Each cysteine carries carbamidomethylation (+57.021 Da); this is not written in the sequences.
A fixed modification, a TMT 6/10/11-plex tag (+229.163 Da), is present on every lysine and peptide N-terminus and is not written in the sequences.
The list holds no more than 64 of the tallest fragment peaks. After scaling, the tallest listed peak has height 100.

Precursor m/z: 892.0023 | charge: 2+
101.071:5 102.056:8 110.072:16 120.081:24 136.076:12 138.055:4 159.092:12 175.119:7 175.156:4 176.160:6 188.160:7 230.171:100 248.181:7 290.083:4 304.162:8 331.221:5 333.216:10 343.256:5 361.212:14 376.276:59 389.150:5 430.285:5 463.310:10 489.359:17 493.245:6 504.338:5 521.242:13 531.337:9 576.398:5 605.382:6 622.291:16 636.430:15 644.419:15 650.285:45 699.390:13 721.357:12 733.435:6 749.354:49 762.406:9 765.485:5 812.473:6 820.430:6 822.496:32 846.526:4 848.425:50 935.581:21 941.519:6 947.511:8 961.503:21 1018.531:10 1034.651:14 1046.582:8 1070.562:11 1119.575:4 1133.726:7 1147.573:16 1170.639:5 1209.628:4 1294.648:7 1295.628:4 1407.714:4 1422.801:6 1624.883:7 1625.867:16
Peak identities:
* 230.17 = intact tag
* 376.28 = y(1)
* 848.43 = b(5)
* 749.35 = b(4)
* 650.29 = b(3)
* 822.50 = y(5)
* 120.08 = imm(F)
* 961.50 = b(6)
* 935.58 = y(6)
* 489.36 = y(2)
* 1147.57 = b(8)
* 622.29 = a(3)
* 636.43 = y(3)
* 1034.65 = y(7)
* 361.21 = b(1)
* 521.24 = b(2)
* 721.36 = a(4)
* 333.22 = a(1)
* 1018.53 = b(7)
* 102.06 = imm(E)
* 1294.65 = b(9)
* 1133.73 = y(8)
* 820.43 = a(5)
* 493.25 = a(2)
* 1422.80 = y(10)
* 389.15 = int. CEV
* 1119.58 = a(8)
* 290.08 = int. CE
* 1407.71 = b(10)
Suggested sequence: MCEVVLGEFLK
Conf.: very strong, 99%
Mods: only the fixed ones
Chemical formula: C75[13C]8H137N15[15N]2O21S2
Mass error: +4.2 ppm
Matched intensity: 69%
Backbone bonds with an ion: 10 of 10
From protein: Protein VAC14 homolog (VAC14, Q08AM6)
Position in protein: 235-245
Measured neutral mass: 1781.990 Da

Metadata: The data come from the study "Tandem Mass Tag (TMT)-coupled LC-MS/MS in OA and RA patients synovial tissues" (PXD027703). The specimen is from Homo sapiens. Experimental condition: run type: fraction series; material: synovial tissue; mixed groups: rheumatoid arthritis pools and osteoarthritis pools; extract: high pH reversed-phase peptide fraction. The enzyme used for digestion was trypsin. Mass spectrometer: Q Exactive. Fragmentation method: HCD.